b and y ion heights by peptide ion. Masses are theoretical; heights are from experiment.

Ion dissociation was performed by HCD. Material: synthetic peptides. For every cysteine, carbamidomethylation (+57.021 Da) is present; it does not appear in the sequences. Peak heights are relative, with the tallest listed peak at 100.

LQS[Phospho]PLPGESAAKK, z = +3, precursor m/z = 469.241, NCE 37
147.113	39	y(1)
242.150	30	b(2)
252.661	7	y(5)(2+)
275.208	30	y(2)
346.245	27	y(3)
394.219	49	y(8)(2+)
409.148	46	b(3)
417.282	20	y(4)
504.314	48	y(5)
506.201	4	b(4)
619.285	13	b(5)
633.357	16	y(6)
690.378	73	y(7)
787.431	100	y(8)
900.515	2	y(9)
997.568	2	y(10)

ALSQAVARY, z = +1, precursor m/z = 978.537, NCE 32
185.128	19	b(2)
338.182	28	y(2)
400.219	26	b(4)
409.219	25	y(3)
471.256	100	b(5)
570.325	35	b(6)
579.325	24	y(5)
641.362	18	b(7)
797.463	67	b(8)

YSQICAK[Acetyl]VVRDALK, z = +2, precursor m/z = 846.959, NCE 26
147.113	64	y(1)
260.197	26	y(2)
331.234	31	y(3)
379.161	39	b(3)
446.261	9	y(4)
492.245	25	b(4)
601.340	9	y(10)(2+)
602.362	26	y(5)
657.882	26	y(11)(2+)
681.845	34	b(11)(2+)
701.430	22	y(6)
717.364	42	b(12)(2+)
721.911	52	y(12)(2+)
765.427	47	y(13)(2+)
800.499	26	y(7)
893.419	12	b(7)
970.604	21	y(8)
1041.641	35	y(9)
1201.672	100	y(10)
1314.756	36	y(11)
1362.683	13	b(11)
1433.721	40	b(12)
1546.805	34	b(13)

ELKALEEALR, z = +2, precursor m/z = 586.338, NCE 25
175.119	8	y(1)
243.134	8	b(2)
288.203	3	y(2)
359.240	9	y(3)
371.229	7	b(3)
442.266	19	b(4)
465.274	100	y(8)(2+)
488.283	17	y(4)
521.816	44	y(9)(2+)
555.350	9	b(5)
617.325	39	y(5)
684.393	4	b(6)
730.409	60	y(6)
801.446	92	y(7)
929.541	20	y(8)
997.556	2	b(9)

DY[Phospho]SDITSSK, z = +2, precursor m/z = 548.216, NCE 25
147.113	7	y(1)
234.145	11	y(2)
321.177	27	y(3)
359.064	60	b(2)
422.225	57	y(4)
446.096	10	b(3)
490.702	2	y(8)(2+)
535.309	19	y(5)
561.123	29	b(4)
650.336	26	y(6)
674.207	7	b(5)
737.368	100	y(7)
775.255	4	b(6)
980.397	5	y(8)

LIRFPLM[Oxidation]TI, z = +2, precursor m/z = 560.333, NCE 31
132.102	22	y(1)
227.175	7	b(2)
233.150	56	y(2)
314.202	12	b(5)(2+)
380.185	7	y(3)
383.277	27	b(3)
444.262	26	b(7)(2+)
494.786	12	b(8)(2+)
530.345	25	b(4)
627.398	8	b(5)
737.390	5	y(6)
740.482	100	b(6)
887.517	68	b(7)
893.491	23	y(7)
988.565	19	b(8)
1006.575	5	y(8)

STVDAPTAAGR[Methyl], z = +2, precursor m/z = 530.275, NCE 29
189.087	16	b(2)
189.135	3	y(1)
246.156	2	y(2)
288.155	1	b(3)
293.669	12	y(6)(2+)
317.193	2	y(3)
329.188	5	y(7)(2+)
388.230	3	y(4)
403.182	9	b(4)
474.219	3	b(5)
489.278	6	y(5)
586.331	100	y(6)
657.368	28	y(7)
772.395	60	y(8)
871.463	19	y(9)

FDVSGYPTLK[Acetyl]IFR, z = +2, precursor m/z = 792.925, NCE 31
175.119	3	y(1)
263.103	19	b(2)
322.187	4	y(2)
362.171	5	b(3)
435.271	4	y(3)
449.203	2	b(4)
458.784	8	y(7)(2+)
506.225	2	b(5)
540.316	1	y(8)(2+)
605.377	5	y(4)
669.288	3	b(6)
718.461	3	y(5)
819.509	4	y(6)
916.561	100	y(7)
1079.625	9	y(8)
1136.646	19	y(9)
1223.678	24	y(10)
1322.747	3	y(11)

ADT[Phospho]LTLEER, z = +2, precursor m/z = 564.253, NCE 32
175.119	7	y(1)
187.071	10	b(2)
304.162	17	y(2)
368.085	12	b(3)
433.204	18	y(3)
546.288	36	y(4)
647.336	100	y(5)
760.420	22	y(6)

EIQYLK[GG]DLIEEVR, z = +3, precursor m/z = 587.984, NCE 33
175.119	12	y(1)
243.134	9	b(2)
274.187	25	y(2)
323.182	5	y(5)(2+)
371.193	8	b(3)
403.230	21	y(3)
532.273	100	y(4)
534.256	5	b(4)
558.306	25	y(8)(2+)
559.298	2	b(8)(2+)
614.848	18	y(9)(2+)
645.357	65	y(5)
647.340	4	b(5)
696.380	11	y(10)(2+)
758.441	21	y(6)
760.409	2	y(11)(2+)
873.468	40	y(7)
1004.505	2	b(7)
1115.605	9	y(8)
1117.589	2	b(8)
1228.690	4	y(9)

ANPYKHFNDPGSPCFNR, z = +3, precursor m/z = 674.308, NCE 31
175.119	5	y(1)
289.162	2	y(2)
347.160	43	y(5)(2+)
356.182	2	b(6)(2+)
390.677	6	y(6)(2+)
429.716	3	b(7)(2+)
436.230	7	y(3)
467.714	34	y(8)(2+)
486.738	5	b(8)(2+)
525.227	3	y(9)(2+)
544.251	30	b(9)(2+)
574.298	5	b(5)
592.778	3	b(10)(2+)
596.261	16	y(4)
621.289	7	b(11)(2+)
664.805	9	b(12)(2+)
693.314	100	y(5)
711.357	8	b(6)
724.312	5	y(12)(2+)
780.346	21	y(6)
837.367	37	y(7)
858.426	6	b(7)
934.420	77	y(8)
972.469	4	b(8)
975.439	5	y(16)(2+)
1049.447	6	y(9)
1087.496	20	b(9)
1163.490	5	y(10)
1310.558	4	y(11)
1328.602	2	b(12)

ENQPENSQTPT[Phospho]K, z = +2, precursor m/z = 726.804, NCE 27
244.093	8	b(2)
372.151	20	b(3)
425.180	19	y(3)
526.227	12	y(4)
541.232	18	y(9)(2+)
605.261	8	y(10)(2+)
741.318	9	y(6)
855.361	7	y(7)
1081.456	100	y(9)

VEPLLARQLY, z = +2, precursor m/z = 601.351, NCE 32
182.081	18	y(1)
229.118	30	b(2)
295.165	3	y(2)
326.171	2	b(3)
439.255	2	b(4)
487.295	74	y(8)(2+)
579.325	10	y(4)
650.362	44	y(5)
763.446	92	y(6)
779.477	2	b(7)
876.530	40	y(7)
907.536	4	b(8)
973.583	100	y(8)
1020.620	3	b(9)
1102.625	2	y(9)

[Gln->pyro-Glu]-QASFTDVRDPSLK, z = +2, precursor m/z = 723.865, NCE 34
147.113	24	y(1)
260.197	18	y(2)
270.108	4	b(3)
347.229	10	y(3)
407.743	8	y(7)(2+)
417.177	5	b(4)
444.282	91	y(4)
465.256	2	y(8)(2+)
515.780	2	y(9)(2+)
518.225	7	b(5)
559.309	2	y(5)
589.314	2	y(10)(2+)
632.830	2	y(11)(2+)
633.251	3	b(6)
715.410	6	y(6)
814.478	12	y(7)
888.421	6	b(8)
929.505	9	y(8)
1003.448	100	b(9)
1030.553	10	y(9)
1177.621	2	y(10)
1187.533	19	b(11)
1300.617	8	b(12)